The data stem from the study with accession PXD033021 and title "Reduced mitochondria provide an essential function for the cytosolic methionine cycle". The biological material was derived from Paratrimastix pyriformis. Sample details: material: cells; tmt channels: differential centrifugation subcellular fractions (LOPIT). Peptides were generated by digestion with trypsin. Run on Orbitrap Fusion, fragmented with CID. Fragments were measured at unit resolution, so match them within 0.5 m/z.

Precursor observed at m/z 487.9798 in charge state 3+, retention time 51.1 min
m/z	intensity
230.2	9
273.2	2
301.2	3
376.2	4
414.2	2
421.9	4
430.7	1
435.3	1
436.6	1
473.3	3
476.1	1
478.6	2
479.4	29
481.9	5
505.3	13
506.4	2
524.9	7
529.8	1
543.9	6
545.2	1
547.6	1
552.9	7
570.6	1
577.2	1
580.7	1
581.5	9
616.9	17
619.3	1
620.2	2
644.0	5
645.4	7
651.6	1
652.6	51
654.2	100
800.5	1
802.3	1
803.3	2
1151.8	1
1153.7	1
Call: (+229.16)-ALAK(+229.16)DEK(+229.16), 0.99
Formula: C57[13C]12H119N12[15N]3O18
Calculated monoisotopic mass: 1460.9171 Da
Matched intensity: 28%
Species: Paratrimastix pyriformis
Observed mass: 1460.918 Da
Fragment ions: 376.2 (y1) | 505.3 (y2) | 620.2 (y3) | 524.9 (y5^2+) | 581.5 (y6^2+) | 301.2 (b1) | 414.2 (b2) | 421.9 (b4^2+) | 479.4 (b5^2+) | 543.9 (b6^2+) | 481.9 (precursor-H2O^3+) | 506.4 (y2 M+1)